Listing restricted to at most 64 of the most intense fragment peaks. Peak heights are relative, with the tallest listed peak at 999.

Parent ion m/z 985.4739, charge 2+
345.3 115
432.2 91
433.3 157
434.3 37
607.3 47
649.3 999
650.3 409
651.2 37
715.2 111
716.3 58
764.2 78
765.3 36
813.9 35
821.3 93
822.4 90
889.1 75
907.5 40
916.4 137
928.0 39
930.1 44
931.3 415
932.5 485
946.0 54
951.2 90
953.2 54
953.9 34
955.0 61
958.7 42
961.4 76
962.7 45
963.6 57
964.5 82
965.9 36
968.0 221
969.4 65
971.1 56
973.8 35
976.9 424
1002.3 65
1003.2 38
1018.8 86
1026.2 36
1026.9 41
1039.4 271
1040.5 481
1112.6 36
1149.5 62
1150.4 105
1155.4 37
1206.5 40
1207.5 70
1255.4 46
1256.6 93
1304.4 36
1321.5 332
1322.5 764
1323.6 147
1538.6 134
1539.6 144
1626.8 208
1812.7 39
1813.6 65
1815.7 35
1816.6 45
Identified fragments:
345.3: b1
432.2: b2
433.3: y2
434.3: y2 13C
649.3: y4
650.3: y4 13C
715.2: b5
716.3: b5 13C
764.2: y5
765.3: y5 13C
821.3: y6
931.3: b7
951.2: y7-NH3
1002.3: b8
1003.2: b8 13C
1039.4: y8
1149.5: b9
1206.5: b10
1255.4: y10
1304.4: b11-NH3
1321.5: b11
1538.6: y13
1539.6: y13 13C
Peptide matches:
1. [+229.1629]-DSPGETDAFGN[+0.9840]SEGK[+229.1629] (0.99)
Molecular formula: C77[13C]8H130N18[15N]2O33
Calculated mass: 1968.9318 Da
Precursor error: +0.7 ppm
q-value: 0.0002
Protein: Glutaminase kidney isoform, mitochondrial (Gls, D3Z7P3)
Species: Mus musculus
Precursor neutral mass: 1968.933 Da

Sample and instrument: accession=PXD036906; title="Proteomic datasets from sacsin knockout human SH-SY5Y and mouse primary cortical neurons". The sample material stems from Mus musculus. The peptides result from digestion with trypsin. MS/MS fragmentation: CID. The fragment scans are low resolution (about ±0.5 m/z).